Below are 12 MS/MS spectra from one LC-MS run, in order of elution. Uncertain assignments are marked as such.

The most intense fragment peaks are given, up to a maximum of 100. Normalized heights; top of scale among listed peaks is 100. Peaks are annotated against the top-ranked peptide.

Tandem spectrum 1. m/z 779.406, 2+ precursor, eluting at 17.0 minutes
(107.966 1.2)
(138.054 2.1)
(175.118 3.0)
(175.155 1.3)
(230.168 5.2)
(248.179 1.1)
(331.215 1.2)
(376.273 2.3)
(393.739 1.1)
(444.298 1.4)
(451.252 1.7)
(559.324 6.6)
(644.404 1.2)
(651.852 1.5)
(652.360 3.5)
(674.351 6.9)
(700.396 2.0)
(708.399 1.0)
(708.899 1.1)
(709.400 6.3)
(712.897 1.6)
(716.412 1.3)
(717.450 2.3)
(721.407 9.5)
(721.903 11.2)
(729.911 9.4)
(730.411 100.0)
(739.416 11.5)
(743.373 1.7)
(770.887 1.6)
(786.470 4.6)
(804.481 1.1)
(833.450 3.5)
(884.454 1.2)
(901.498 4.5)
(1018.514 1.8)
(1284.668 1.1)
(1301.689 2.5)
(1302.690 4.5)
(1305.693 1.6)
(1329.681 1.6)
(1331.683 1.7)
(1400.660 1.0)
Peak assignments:
mz,ion
175.118,y1
230.168,cleaved tag
331.215,b1
393.739,y5-H3PO4(2+)
444.298,b2
451.252,y6-H3PO4(2+)
559.324,b3
674.351,b4
717.450,y4
730.411,p-H3PO4(2+)
743.373,b5-H3PO4
770.887,p-NH3(2+)
786.470,y5-H3PO4
884.454,y5
901.498,y6-H3PO4
Peptide call: (+229.16)-TLDDS(+79.97)ANK(+229.16)R
Confidence: 0.99

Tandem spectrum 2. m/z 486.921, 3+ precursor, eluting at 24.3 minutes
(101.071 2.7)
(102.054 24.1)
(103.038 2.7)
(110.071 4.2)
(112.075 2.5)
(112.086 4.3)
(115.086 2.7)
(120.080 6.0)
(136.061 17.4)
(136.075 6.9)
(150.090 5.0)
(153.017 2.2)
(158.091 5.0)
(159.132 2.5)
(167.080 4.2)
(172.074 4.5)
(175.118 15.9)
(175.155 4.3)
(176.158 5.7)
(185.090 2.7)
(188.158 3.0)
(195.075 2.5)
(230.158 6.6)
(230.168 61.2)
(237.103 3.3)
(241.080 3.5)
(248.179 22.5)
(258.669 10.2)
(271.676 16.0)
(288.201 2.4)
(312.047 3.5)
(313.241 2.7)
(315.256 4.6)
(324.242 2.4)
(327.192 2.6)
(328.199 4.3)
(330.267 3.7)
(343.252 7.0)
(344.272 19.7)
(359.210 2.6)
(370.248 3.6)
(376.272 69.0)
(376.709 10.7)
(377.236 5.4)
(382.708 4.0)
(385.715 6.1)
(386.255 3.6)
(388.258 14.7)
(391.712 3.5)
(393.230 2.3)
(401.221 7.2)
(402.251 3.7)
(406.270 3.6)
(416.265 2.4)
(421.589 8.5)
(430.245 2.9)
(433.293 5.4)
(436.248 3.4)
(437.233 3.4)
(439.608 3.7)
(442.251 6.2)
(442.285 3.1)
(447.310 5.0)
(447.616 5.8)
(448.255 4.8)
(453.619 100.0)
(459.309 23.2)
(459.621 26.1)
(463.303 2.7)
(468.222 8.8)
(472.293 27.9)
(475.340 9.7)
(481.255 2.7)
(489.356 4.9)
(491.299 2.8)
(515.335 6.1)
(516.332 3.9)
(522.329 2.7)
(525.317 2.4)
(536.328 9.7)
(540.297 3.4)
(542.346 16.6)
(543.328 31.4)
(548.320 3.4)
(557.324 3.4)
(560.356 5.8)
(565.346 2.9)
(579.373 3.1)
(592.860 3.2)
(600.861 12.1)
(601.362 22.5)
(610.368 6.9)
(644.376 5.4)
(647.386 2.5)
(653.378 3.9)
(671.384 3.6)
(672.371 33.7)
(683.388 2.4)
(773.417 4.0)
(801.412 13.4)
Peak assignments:
mz,ion
102.054,E immonium
230.158,y2-H3PO4(2+)
230.168,cleaved tag
315.256,a1
343.252,b1
376.272,y1
459.309,y2-H3PO4
472.293,b2
515.335,a3
525.317,b3-H2O
543.328,b3
560.356,y3-H3PO4
644.376,a4
672.371,b4
773.417,a5
801.412,b5
Peptide call: (+229.16)-LEAEETT(+79.97)K(+229.16)
Confidence: 0.95

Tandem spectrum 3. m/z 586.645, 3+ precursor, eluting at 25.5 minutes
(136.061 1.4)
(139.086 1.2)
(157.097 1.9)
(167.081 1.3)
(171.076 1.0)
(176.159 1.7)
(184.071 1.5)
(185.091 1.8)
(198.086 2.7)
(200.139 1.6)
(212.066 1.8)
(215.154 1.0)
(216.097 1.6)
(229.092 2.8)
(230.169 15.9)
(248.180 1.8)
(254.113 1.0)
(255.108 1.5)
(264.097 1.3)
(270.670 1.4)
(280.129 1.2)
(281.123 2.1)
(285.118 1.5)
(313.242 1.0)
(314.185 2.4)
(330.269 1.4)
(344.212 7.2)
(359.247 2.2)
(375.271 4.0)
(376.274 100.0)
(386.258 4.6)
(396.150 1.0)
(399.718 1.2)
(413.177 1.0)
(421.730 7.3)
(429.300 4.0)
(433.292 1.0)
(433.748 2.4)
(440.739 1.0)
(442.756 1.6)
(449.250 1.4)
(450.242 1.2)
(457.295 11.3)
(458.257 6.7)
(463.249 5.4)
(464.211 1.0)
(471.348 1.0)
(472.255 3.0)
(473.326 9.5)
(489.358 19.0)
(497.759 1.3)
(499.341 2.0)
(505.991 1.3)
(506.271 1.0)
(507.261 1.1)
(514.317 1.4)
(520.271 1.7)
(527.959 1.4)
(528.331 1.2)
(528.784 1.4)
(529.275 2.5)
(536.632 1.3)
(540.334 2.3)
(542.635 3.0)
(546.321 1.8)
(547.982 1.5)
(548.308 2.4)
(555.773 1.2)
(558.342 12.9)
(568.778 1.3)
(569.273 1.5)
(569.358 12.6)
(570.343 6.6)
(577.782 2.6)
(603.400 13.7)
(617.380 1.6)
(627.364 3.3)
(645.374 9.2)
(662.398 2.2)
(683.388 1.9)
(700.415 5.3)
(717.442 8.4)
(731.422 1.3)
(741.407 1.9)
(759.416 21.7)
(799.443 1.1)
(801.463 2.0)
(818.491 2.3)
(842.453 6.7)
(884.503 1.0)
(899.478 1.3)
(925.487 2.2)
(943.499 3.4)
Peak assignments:
mz,ion
198.086,internal TN-H2O
216.097,internal TN
229.092,internal NN
230.169,cleaved tag
344.212,b1
359.247,y1-NH3
376.274,y1
429.300,a2
457.295,b2
471.348,y2-H2O
489.358,y2
540.334,b3-H2O
558.342,b3
603.400,y3
617.380,a4
627.364,b4-H2O
645.374,b4
700.415,y4-NH3
717.442,y4
731.422,a5
741.407,b5-H2O
759.416,b5
801.463,y5-NH3
818.491,y5
842.453,b6-H3PO4
943.499,b7-H3PO4
Peptide call: (+229.16)-NITSNT(+79.97)TNNIK(+229.16)
Confidence: 0.95

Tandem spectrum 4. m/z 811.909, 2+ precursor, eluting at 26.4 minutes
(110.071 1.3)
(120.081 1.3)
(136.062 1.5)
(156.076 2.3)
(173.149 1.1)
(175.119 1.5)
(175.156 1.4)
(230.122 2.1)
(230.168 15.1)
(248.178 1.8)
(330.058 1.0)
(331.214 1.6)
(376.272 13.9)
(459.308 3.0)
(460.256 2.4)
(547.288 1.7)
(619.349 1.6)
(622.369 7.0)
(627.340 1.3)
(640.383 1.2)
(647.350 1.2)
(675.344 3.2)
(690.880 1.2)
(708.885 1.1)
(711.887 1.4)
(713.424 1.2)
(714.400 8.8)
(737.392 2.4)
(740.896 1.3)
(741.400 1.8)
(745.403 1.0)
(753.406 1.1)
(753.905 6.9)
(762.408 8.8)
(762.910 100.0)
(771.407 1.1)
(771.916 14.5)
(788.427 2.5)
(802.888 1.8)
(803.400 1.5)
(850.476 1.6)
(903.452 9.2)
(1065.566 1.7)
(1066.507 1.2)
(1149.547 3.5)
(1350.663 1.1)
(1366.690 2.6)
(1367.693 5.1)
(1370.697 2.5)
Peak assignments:
mz,ion
230.168,cleaved tag
331.214,b1
376.272,y1
459.308,y2-H3PO4
460.256,b2
547.288,b3
622.369,y3-H3PO4
647.350,a4
675.344,b4
737.392,y4-H3PO4
762.910,p-H3PO4(2+)
771.407,b5-NH3
788.427,b5
802.888,p-H2O(2+)
850.476,y5-H3PO4
903.452,b6
1065.566,y7-H3PO4
1066.507,b7
1149.547,b8-H3PO4
Peptide call: (+229.16)-TESQIDYT(+79.97)K(+229.16)
Confidence: 0.99

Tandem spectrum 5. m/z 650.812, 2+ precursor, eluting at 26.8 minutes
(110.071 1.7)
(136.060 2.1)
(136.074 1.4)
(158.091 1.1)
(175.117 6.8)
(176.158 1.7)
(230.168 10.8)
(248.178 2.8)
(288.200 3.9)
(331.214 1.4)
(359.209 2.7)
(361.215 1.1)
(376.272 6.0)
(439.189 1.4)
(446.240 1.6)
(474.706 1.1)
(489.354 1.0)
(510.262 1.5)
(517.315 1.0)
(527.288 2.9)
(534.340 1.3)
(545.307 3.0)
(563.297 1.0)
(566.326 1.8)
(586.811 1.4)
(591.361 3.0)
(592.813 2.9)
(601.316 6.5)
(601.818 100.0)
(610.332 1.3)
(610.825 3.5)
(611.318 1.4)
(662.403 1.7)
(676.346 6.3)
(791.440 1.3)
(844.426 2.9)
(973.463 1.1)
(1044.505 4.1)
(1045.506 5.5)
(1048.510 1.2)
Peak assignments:
mz,ion
158.091,y1-NH3
175.117,y1
230.168,cleaved tag
331.214,a1
359.209,b1
361.215,y3
446.240,b2
517.315,a3
527.288,y5-H3PO4
545.307,b3
601.818,p-H3PO4(2+)
676.346,b4
844.426,y8-H3PO4
Peptide call: (+229.16)-ESVMPS(+79.97)SVR
Confidence: 0.95

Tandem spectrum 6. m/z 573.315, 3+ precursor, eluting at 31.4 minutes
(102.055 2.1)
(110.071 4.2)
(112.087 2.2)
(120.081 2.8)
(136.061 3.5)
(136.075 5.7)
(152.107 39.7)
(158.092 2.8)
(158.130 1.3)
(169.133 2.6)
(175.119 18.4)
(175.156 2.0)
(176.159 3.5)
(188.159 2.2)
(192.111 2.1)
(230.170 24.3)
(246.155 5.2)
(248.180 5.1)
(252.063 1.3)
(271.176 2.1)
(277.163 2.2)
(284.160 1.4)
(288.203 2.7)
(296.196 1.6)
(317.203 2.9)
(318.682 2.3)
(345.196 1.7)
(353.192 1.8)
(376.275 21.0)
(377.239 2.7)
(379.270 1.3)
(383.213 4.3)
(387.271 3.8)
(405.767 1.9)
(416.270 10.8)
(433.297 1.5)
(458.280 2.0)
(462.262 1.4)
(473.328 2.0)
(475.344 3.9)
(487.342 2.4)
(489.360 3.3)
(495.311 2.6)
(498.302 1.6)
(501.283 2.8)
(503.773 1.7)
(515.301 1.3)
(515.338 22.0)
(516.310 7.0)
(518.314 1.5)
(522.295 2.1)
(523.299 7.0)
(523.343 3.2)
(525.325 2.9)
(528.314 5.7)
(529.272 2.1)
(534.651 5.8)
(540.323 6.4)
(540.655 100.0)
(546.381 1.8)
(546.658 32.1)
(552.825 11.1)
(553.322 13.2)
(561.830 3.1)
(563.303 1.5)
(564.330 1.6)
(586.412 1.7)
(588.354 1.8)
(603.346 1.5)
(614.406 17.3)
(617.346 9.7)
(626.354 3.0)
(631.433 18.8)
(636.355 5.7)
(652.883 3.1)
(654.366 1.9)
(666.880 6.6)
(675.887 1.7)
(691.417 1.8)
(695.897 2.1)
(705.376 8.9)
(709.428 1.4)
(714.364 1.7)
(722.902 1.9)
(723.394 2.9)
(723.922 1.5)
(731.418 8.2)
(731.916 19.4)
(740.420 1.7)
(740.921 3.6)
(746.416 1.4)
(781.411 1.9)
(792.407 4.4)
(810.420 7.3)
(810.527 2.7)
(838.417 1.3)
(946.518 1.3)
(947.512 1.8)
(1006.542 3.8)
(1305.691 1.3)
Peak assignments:
mz,ion
102.055,E immonium
112.087,R-NH3 immonium
136.075,Y immonium
158.092,y1-NH3
175.119,y1
230.170,cleaved tag
271.176,y2-NH3
288.203,y2
379.270,b3(2+)
387.271,y3
495.311,b5-H3PO4(2+)
498.302,y4-H2O
516.310,y4
540.655,p-H3PO4(3+)
552.825,b6-H3PO4(2+)
553.322,b6-H3PO4(2+) M+1
617.346,b7-H3PO4(2+)
666.880,b8-H3PO4(2+)
Peptide call: (+229.16)-GIK(+229.16)YS(+79.97)DEVIR
Confidence: 0.99

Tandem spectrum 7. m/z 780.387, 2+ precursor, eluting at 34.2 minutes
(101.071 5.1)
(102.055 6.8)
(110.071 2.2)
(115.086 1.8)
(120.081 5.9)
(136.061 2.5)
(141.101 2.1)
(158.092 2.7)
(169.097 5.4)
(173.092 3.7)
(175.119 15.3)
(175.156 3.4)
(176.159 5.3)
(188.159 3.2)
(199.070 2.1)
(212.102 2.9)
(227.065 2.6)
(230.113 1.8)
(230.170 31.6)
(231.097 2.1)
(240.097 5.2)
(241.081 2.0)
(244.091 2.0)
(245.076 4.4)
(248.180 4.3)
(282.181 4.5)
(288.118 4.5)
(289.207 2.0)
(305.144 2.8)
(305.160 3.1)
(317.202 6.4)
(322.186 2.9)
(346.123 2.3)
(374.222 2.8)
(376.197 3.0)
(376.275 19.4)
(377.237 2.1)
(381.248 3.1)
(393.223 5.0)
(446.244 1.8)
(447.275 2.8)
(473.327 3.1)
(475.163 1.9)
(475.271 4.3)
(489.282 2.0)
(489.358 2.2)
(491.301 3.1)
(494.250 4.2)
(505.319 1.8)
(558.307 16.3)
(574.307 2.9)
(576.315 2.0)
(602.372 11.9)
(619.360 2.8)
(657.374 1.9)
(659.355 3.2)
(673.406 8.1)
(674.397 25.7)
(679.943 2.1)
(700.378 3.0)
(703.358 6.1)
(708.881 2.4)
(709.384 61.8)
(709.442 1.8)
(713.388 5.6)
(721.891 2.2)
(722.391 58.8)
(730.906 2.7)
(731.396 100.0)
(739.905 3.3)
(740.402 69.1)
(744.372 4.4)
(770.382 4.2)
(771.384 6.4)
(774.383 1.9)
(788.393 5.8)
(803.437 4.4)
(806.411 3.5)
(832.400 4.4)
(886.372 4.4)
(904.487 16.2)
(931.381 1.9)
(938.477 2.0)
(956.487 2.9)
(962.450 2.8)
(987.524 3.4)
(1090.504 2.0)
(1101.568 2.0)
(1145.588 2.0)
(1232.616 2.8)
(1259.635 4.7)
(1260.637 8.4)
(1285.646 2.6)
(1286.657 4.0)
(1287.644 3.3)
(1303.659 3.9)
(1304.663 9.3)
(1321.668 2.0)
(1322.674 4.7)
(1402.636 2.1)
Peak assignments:
mz,ion
102.055,E immonium
120.081,F immonium
158.092,y1-NH3
175.119,y1
230.170,cleaved tag
282.181,internal PAI
289.207,a1
305.160,y2-NH3
317.202,b1
322.186,y2
374.222,b2
376.197,y3-NH3
393.223,y3
447.275,a3
475.271,b3
489.282,y4-NH3
558.307,b4-H3PO4
657.374,y6-NH3
659.355,b5-H3PO4
674.397,y6
731.396,p-H3PO4(2+)
771.384,p-H2O(2+)
788.393,b6-H3PO4
803.437,y7
886.372,b6
904.487,y8
956.487,b8-H3PO4
987.524,y9-H3PO4
1145.588,y11-H3PO4
Peptide call: (+229.16)-SGTT(+79.97)TEPAIAFR
Confidence: 0.90
Other contenders: (+229.16)-SGTTT(+79.97)EPAIAFR (0.05)
The doubt is over which residue is modified.

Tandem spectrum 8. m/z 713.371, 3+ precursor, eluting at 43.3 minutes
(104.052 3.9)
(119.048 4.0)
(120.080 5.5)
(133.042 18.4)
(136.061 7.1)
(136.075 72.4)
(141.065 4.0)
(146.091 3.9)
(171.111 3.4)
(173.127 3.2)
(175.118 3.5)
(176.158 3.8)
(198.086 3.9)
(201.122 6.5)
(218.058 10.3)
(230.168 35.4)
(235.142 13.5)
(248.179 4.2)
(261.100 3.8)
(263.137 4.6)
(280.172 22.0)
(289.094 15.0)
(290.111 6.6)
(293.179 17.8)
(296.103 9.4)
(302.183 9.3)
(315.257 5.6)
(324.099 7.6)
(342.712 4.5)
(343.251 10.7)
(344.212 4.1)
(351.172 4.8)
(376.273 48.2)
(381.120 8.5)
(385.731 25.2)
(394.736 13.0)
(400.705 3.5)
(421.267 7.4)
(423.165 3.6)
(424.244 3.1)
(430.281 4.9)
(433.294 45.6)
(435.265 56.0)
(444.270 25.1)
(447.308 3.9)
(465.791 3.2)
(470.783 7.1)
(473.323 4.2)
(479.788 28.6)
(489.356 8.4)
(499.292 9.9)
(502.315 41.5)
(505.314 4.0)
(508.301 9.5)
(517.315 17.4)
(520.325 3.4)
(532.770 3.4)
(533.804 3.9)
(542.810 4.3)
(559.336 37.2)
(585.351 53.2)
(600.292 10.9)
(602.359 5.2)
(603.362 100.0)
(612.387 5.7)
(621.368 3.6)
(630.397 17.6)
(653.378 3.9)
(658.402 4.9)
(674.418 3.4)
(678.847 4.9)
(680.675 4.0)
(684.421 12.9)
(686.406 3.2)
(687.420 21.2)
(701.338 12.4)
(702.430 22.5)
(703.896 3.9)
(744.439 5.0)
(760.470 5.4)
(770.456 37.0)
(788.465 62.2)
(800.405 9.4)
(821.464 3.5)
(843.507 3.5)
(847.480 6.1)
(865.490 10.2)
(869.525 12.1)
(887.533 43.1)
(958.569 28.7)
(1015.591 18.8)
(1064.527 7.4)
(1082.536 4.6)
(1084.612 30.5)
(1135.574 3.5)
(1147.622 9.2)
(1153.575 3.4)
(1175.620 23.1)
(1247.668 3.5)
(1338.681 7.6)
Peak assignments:
mz,ion
133.042,C(cam) immonium
136.075,Y immonium
171.111,internal IG
173.127,internal SI-CO
201.122,internal SI
218.058,internal GC(+57.02)
230.168,cleaved tag
235.142,internal YV-CO
263.137,internal YV
289.094,internal AGC(+57.02)
296.103,internal C(+57.02)Y-CO
302.183,y4-H3PO4(2+)
315.257,a1
324.099,internal C(+57.02)Y
343.251,b1
351.172,y4(2+)
376.273,y1
381.120,internal GC(+57.02)Y
400.705,y5(2+)
423.165,internal C(+57.02)YV
430.281,b2
433.294,y2
502.315,y3-H3PO4
517.315,b3
600.292,y3
603.362,y4-H3PO4
612.387,b4-H2O
630.397,b4
687.420,b5
701.338,y4
702.430,y5-H3PO4
760.470,a6
770.456,b6-H2O
788.465,b6
800.405,y5
865.490,y6-H3PO4
869.525,b7-H2O
887.533,b7
958.569,b8
1015.591,b9
1082.536,y8-H3PO4
1147.622,a10
1153.575,y9-H3PO4
1175.620,b10
1338.681,b11
Peptide call: (+229.16)-ISSIGTVAGC(+57.02)YVTS(+79.97)GK(+229.16)
Confidence: 0.98

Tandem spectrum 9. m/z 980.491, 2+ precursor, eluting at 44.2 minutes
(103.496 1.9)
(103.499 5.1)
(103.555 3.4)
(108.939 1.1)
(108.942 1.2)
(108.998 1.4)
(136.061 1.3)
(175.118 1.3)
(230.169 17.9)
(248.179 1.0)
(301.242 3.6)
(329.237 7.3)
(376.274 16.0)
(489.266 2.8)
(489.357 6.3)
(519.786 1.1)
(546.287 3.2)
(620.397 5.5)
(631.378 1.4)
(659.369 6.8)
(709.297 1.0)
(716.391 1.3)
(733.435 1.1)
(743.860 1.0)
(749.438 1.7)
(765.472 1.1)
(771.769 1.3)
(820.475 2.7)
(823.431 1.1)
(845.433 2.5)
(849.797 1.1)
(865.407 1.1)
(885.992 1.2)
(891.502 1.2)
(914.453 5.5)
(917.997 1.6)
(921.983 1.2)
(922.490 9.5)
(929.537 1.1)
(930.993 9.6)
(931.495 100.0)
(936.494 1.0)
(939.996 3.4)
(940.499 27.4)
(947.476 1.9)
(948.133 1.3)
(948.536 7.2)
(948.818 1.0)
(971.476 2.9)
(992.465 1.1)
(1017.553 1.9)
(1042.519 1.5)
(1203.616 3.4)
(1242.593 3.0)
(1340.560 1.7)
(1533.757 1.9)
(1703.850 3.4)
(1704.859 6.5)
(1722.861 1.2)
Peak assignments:
mz,ion
230.169,cleaved tag
301.242,a1
329.237,b1
376.274,y1
489.266,b2
489.357,y2
546.287,b3
620.397,y3
631.378,a4
659.369,b4
716.391,b5
749.438,y4
820.475,y5
845.433,b6
914.453,b7-H3PO4
931.495,p-H3PO4(2+)
948.536,y7
971.476,p-H2O(2+)
1017.553,y8-H3PO4
1042.519,b9-H3PO4
1203.616,y10-H3PO4
1242.593,b11-H3PO4
1340.560,b11
1533.757,y13-H3PO4
Peptide call: (+229.16)-VC(+57.02)GIGES(+79.97)GAAEMLK(+229.16)
Confidence: 0.99

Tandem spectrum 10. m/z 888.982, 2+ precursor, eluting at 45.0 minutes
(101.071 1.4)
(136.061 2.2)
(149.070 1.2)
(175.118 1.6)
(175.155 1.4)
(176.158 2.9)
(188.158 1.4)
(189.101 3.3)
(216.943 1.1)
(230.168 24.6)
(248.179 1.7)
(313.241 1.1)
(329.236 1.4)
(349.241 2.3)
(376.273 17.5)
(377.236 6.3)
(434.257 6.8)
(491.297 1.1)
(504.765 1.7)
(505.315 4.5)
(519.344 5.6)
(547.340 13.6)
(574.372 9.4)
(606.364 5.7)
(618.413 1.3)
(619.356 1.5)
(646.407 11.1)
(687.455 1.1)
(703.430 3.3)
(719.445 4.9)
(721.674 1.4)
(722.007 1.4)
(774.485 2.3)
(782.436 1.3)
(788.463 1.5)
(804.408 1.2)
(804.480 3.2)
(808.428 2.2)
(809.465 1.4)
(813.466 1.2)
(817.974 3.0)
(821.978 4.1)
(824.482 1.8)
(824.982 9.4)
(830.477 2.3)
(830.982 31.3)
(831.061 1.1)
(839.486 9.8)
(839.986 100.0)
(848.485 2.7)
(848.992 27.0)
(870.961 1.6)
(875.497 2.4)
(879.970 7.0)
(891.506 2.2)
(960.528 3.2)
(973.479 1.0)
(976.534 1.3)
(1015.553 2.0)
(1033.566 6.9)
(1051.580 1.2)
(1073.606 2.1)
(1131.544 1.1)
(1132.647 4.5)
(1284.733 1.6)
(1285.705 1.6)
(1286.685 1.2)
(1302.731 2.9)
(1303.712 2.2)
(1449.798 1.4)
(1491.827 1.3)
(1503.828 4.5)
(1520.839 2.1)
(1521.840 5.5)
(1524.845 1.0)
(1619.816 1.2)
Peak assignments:
mz,ion
230.168,cleaved tag
349.241,a1
376.273,y1
377.236,b1
434.257,b2
505.315,y2
519.344,a3
547.340,b3
606.364,y3
618.413,a4
646.407,b4
703.430,b5
719.445,y4
788.463,y5-H3PO4
804.480,b6
839.986,p-H3PO4(2+)
875.497,y6-H3PO4
879.970,p-H2O(2+)
891.506,b7
960.528,b8-H3PO4
973.479,y6
976.534,y7-H3PO4
1033.566,y8-H3PO4
1073.606,b9-H3PO4
1131.544,y8
1302.731,y11-H3PO4
1303.712,b11-H3PO4
Peptide call: (+229.16)-FGIVGTSS(+79.97)ITEK(+229.16)
Confidence: 0.95

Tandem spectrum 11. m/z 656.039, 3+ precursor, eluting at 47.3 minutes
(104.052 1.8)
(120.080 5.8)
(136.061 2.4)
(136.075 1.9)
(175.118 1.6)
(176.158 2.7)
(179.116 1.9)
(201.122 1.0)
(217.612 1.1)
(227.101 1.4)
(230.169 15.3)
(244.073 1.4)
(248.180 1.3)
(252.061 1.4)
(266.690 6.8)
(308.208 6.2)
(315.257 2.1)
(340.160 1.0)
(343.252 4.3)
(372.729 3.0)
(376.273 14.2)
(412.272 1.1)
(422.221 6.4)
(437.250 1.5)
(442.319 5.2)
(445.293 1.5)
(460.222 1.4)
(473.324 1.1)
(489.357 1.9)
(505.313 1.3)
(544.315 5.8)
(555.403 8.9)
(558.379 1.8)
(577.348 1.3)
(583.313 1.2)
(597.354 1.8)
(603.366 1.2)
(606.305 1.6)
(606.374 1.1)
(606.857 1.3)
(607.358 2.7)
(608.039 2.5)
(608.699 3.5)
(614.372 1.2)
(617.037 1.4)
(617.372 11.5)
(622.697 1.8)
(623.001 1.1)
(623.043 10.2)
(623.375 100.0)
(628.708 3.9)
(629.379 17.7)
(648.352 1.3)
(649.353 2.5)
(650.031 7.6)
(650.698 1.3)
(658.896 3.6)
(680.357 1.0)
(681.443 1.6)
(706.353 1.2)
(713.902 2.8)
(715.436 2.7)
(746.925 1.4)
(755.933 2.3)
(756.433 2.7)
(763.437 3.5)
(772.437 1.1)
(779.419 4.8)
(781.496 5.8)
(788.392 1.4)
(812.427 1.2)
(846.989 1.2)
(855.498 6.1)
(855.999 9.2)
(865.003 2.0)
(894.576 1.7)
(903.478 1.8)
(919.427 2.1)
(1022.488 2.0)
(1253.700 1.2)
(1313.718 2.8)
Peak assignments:
mz,ion
227.101,internal PE
230.169,cleaved tag
266.690,y2(2+)
308.208,y3-H3PO4(2+)
315.257,a1
343.252,b1
372.729,y4-H3PO4(2+)
376.273,y1
437.250,y5-H3PO4(2+)
442.319,b2
544.315,y7-H3PO4(2+)
555.403,b3
623.375,p-H3PO4(3+)
650.031,p-H2O(3+)
706.353,y9(2+)
713.902,y10-H3PO4(2+)
746.925,b11-H3PO4(2+)
763.437,y11-H3PO4(2+)
781.496,b5
812.427,y11(2+)
894.576,b6
1253.700,b9
1313.718,y9-H3PO4
Peptide call: (+229.16)-LVIPELTEET(+79.97)RK(+229.16)
Confidence: 0.99

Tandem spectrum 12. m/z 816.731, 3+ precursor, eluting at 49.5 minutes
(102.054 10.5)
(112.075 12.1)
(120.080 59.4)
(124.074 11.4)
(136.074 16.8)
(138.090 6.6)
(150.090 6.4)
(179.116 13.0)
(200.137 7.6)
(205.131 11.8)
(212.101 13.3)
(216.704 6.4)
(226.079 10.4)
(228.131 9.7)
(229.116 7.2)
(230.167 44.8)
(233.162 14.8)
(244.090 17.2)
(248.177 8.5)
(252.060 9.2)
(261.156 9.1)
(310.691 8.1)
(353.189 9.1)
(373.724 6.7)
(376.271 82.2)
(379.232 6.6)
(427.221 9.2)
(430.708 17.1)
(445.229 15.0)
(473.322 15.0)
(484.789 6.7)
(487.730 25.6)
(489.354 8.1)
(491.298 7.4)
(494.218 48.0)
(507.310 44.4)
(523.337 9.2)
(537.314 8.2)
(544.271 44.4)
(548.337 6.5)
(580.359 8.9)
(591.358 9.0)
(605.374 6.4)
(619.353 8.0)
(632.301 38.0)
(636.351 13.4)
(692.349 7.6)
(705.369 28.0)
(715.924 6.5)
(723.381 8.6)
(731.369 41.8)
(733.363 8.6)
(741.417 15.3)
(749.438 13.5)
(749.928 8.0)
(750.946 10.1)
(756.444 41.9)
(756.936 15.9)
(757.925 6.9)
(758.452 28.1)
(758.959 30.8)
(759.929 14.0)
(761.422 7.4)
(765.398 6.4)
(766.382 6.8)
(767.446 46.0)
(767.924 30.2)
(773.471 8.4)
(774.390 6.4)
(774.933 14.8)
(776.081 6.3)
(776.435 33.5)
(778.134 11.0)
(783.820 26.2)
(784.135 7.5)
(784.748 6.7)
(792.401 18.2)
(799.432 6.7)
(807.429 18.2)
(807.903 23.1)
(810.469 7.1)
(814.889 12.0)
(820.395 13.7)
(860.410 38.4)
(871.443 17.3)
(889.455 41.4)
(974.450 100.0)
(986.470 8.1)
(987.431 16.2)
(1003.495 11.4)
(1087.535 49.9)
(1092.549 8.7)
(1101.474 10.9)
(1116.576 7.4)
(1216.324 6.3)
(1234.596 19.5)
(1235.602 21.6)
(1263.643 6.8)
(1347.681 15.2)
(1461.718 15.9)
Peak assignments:
mz,ion
102.054,E immonium
120.080,F immonium
200.137,internal NL-CO
212.101,internal NP
226.079,internal EN-H2O
228.131,internal NL
229.116,internal VE
230.167,cleaved tag
233.162,internal LF-CO
244.090,internal EN
261.156,internal LF
353.189,y4-H3PO4(2+)
376.271,y1
445.229,y6-H3PO4(2+)
494.218,y6(2+)
507.310,y2
632.301,b4
636.351,y3
705.369,y4-H3PO4
731.369,b5
792.401,y5-H3PO4
860.410,b6
889.455,y6-H3PO4
974.450,b7
987.431,y6
1003.495,y7-H3PO4
1087.535,b8
1101.474,y7
1116.576,y8-H3PO4
1234.596,b9
1235.602,b9 M+1
1263.643,y9-H3PO4
1347.681,b10
1461.718,b11
Peptide call: (+229.16)-ETGDVENLFLNPSS(+79.97)EMK(+229.16)
Confidence: 0.50
Other contenders: (+229.16)-ETGDVENLFLNPS(+79.97)SEMK(+229.16) (0.45)
The doubt is over which residue is modified.

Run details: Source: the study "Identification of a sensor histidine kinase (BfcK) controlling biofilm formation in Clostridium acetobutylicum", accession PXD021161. This one is from Clostridium acetobutylicum. The peptides result from digestion with trypsin. The measurements used Q Exactive as the mass spectrometer and HCD for fragmentation.